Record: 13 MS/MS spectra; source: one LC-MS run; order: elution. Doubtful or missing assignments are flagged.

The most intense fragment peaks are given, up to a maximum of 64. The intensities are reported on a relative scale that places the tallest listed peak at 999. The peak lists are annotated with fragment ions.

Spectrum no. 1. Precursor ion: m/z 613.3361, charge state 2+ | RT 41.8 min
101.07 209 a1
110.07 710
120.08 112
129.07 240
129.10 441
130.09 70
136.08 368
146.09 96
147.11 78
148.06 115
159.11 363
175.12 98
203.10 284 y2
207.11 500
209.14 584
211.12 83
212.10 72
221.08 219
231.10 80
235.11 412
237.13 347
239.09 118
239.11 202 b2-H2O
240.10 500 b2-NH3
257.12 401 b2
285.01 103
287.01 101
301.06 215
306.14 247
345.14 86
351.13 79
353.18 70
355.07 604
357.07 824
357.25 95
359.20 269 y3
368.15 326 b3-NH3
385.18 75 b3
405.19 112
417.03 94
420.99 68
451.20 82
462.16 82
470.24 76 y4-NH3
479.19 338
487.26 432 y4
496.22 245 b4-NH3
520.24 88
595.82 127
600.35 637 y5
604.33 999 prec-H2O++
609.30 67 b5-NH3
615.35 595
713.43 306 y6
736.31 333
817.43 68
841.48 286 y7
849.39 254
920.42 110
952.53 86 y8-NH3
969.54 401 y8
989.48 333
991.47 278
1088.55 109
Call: QQQQLLQRPS (high, 99%)

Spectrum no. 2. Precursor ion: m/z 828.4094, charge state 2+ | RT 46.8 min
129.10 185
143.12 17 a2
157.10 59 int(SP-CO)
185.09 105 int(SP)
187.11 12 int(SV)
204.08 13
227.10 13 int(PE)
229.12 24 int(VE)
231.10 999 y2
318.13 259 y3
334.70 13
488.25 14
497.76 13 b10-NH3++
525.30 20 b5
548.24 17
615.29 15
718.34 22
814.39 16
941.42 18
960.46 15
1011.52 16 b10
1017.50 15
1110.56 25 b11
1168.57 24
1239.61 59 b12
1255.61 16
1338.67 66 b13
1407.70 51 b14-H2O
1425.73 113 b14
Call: AVKPEPTNSSVEVSPD (fairly high, 90%)

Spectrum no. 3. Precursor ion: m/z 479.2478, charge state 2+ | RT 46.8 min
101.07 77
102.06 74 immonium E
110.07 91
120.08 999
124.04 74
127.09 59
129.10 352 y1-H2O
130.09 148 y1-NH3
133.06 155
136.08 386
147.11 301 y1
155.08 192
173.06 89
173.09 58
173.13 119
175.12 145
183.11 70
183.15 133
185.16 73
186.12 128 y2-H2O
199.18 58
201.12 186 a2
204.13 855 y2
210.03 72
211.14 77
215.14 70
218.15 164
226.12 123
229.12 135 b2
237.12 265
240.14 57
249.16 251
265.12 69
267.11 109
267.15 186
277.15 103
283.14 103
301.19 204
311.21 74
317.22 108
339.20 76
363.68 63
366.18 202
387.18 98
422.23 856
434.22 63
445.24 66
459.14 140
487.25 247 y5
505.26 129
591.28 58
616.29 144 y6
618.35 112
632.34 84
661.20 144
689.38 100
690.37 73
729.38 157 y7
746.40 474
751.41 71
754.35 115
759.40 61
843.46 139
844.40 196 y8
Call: IDIEGPEGK (low, 50%); else LDIEGPEGK (low, 50%)

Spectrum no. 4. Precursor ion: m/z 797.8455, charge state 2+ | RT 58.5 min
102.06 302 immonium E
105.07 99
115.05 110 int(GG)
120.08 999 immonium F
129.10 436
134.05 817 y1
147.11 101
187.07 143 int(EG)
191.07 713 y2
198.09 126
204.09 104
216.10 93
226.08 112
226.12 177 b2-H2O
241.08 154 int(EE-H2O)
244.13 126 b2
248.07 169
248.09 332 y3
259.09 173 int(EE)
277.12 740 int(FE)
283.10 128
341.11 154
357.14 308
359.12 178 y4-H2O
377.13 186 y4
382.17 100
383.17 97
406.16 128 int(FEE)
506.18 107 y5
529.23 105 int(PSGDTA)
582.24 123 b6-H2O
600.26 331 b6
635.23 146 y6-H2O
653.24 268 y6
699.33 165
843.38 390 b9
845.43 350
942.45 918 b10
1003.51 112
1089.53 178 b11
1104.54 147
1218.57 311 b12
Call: DKPSGDTAAVFEEGGD (high, 99%)

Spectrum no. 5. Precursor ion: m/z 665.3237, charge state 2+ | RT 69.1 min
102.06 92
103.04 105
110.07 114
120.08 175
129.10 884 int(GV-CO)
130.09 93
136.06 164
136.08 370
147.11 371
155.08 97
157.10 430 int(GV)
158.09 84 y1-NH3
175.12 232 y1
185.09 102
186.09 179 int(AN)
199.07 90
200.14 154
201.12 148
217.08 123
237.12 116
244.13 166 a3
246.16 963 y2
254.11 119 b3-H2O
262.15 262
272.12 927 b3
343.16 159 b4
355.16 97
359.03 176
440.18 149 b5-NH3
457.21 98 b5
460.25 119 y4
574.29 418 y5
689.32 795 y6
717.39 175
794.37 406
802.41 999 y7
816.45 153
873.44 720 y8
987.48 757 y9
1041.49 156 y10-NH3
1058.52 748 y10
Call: DGVANALDNVDAR (high, 99%)

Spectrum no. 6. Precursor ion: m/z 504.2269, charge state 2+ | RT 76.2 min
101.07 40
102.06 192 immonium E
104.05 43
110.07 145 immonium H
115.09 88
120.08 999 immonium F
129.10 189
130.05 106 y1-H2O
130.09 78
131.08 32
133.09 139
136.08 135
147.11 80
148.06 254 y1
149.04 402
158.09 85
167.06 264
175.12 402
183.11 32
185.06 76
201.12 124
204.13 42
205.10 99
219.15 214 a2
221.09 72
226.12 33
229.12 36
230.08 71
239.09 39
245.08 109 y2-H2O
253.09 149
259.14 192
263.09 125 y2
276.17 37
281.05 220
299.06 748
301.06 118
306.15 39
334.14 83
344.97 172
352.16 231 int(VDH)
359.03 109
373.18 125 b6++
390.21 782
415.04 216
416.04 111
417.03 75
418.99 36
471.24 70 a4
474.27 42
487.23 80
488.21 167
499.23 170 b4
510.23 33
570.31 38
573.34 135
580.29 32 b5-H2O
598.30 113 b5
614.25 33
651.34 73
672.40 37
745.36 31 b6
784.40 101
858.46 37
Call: FVDHVFDE (low, 40%); else other (low, 60%)

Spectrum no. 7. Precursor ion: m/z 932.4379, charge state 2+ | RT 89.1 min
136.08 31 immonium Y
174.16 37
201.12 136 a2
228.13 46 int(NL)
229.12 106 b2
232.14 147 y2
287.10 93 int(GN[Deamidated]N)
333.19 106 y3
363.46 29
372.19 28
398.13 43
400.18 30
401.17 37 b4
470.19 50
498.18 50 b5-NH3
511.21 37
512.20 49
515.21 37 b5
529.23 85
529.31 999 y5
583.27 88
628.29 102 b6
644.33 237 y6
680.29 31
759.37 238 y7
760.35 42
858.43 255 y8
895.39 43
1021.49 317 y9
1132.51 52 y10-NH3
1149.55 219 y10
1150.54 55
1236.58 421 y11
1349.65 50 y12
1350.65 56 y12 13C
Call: VEGN[Deamidated]NLSQYVDDPVTGR (low, 60%); else VEGNN[Deamidated]LSQYVDDPVTGR (very low, 35%)

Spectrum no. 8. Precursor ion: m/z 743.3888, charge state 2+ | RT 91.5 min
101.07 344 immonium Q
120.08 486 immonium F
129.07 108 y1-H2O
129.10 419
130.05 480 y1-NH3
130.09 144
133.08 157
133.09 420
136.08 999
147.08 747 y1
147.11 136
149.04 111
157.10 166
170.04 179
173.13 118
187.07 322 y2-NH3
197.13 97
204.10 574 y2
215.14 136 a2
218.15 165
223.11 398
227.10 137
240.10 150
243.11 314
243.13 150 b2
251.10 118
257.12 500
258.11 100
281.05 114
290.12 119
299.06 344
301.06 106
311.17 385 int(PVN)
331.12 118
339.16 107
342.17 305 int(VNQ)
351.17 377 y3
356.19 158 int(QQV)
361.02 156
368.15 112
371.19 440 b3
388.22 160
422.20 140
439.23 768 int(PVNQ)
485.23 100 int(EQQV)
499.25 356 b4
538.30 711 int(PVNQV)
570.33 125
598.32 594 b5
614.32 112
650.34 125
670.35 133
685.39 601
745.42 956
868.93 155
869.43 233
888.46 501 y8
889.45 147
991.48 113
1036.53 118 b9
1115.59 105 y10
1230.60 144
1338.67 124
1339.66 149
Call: LEQQVPVNQVFGQ (high, 99%)

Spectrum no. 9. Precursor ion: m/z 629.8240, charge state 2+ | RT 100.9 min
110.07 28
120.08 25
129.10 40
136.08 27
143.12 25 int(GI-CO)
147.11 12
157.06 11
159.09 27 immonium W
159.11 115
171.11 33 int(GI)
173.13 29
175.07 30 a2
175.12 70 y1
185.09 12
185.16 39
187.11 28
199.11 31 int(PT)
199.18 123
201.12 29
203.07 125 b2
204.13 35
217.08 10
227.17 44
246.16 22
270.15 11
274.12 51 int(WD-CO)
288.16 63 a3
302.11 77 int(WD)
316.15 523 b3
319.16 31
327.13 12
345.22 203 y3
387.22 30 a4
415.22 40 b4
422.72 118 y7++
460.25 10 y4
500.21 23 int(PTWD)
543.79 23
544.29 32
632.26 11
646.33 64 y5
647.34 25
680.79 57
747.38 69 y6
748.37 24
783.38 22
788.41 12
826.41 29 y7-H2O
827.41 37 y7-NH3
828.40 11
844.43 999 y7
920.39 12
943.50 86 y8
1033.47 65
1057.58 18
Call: SDIVPTWDGIR (high, 99%)

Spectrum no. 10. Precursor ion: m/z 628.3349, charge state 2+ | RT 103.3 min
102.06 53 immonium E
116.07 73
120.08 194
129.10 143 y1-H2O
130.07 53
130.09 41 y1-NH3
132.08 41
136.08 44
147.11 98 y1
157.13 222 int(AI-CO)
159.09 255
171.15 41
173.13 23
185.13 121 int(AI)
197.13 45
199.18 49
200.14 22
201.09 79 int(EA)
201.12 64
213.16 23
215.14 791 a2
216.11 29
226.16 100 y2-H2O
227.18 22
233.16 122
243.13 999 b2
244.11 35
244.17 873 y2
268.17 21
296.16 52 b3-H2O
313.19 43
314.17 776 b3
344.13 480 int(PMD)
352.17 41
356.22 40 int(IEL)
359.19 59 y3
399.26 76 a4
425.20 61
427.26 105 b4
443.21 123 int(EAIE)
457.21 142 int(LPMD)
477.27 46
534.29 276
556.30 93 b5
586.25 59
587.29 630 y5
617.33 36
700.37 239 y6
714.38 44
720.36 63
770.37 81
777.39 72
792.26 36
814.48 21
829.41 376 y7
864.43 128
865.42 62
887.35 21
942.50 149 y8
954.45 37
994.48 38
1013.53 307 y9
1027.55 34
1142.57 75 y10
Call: IEAIELPMDPK (high, 99%)

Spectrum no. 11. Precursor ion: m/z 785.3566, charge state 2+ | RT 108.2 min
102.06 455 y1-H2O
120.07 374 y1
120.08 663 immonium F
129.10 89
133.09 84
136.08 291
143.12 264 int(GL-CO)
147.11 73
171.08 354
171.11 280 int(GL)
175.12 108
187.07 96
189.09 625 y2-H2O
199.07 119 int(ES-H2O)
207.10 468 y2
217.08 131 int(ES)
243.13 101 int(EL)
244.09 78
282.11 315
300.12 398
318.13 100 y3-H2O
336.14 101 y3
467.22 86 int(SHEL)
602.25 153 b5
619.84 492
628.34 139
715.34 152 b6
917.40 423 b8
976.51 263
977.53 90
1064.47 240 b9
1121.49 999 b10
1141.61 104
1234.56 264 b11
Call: TFSHELSDFGLEST (high, 99%)

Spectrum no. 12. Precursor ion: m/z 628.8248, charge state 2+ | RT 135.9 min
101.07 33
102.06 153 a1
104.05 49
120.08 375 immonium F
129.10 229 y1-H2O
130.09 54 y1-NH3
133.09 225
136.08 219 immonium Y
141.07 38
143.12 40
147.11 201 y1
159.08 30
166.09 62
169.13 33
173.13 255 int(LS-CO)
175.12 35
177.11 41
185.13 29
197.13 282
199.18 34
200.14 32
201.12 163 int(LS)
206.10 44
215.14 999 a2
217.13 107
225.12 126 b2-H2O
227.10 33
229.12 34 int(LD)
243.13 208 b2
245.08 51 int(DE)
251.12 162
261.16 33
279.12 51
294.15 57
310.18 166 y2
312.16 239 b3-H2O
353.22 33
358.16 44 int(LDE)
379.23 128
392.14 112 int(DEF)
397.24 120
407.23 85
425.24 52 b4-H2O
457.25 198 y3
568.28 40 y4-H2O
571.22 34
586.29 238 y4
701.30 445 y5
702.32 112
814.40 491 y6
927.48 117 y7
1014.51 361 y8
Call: ELSLLDEFYK (high, 99%)

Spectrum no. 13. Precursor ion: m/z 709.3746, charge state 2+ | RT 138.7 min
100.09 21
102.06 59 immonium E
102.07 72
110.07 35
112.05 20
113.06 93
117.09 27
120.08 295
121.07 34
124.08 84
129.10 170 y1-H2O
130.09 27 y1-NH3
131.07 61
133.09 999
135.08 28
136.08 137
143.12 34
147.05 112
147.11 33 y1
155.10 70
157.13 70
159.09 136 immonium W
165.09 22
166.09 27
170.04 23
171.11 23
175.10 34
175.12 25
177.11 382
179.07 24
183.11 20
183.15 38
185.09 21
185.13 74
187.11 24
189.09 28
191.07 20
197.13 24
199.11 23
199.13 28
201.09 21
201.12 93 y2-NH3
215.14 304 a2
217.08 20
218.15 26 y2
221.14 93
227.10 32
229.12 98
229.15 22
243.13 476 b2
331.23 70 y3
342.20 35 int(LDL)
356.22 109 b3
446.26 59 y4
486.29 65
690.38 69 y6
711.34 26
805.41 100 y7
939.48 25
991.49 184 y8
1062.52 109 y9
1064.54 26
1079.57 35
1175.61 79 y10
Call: LELAWDMLDLAK (high, 99%)

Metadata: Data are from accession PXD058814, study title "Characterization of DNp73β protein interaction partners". Sample species: Homo sapiens. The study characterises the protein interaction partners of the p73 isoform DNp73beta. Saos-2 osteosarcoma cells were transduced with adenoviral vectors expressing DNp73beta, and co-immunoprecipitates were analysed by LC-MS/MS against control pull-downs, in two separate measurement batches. Conditions of this sample: strain: Saos-2; material: cells; genotype: adenoviral overexpression of DNp73beta; extract: co-immunoprecipitate. The protease here was trypsin. Tandem mass spectra were obtained on Q Exactive HF by means of HCD fragmentation.